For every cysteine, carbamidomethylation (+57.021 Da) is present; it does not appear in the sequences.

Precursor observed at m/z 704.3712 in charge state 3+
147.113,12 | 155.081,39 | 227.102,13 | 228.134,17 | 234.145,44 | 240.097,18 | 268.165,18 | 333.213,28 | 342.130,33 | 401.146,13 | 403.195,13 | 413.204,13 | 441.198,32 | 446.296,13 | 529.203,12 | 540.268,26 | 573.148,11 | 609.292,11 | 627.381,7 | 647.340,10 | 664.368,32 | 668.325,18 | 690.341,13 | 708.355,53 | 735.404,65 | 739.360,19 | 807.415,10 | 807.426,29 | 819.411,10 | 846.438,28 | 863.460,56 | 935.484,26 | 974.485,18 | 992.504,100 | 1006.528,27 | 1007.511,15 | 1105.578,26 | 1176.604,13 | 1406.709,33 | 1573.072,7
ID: GPLPEDVVQALEQAW[Dioxidation]LVSK
P(correct): 0.90
Molecular formula: C95H151N23O31; Mass error: -1.4 ppm; Explained intensity: 82%
Fragment ions:
147.113,12 y1 | 155.081,39 b2 | 227.102,13 int(PE) | 228.134,17 int(VQ) | 234.145,44 y2 | 240.097,18 ? | 268.165,18 b3 | 333.213,28 y3 | 342.130,33 int(PED) | 401.146,13 ? | 403.195,13 int(AW[Dioxidation]L) | 413.204,13 ? | 441.198,32 int(PEDV) | 446.296,13 y4 | 529.203,12 ? | 540.268,26 int(PEDVV) | 573.148,11 ? | 609.292,11 b6 | 627.381,7 ? | 647.340,10 y5-NH3 | 664.368,32 y5 | 668.325,18 int(PEDVVQ) | 690.341,13 b7-H2O | 708.355,53 b7 | 735.404,65 y6 | 739.360,19 ? | 807.415,10 ? | 807.426,29 b8 | 819.411,10 ? | 846.438,28 y7-NH3 | 863.460,56 y7 | 935.484,26 b9 | 974.485,18 y8-H2O | 992.504,100 y8 | 1006.528,27 b10 | 1007.511,15 ? | 1105.578,26 y9 | 1176.604,13 ? | 1406.709,33 ? | 1573.072,7 ?

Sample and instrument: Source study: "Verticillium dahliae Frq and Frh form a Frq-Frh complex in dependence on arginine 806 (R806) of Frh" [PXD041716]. This one is from Verticillium dahliae JR2. Recorded for this sample: strain: JR2; material: mycelium; medium: simulated xylem medium; time: 2 days; extract: GFP pull-down eluate. The protein sample was treated with trypsin for digestion. The data come from Q Exactive HF. Note that fragments of known charge are reported as if singly charged.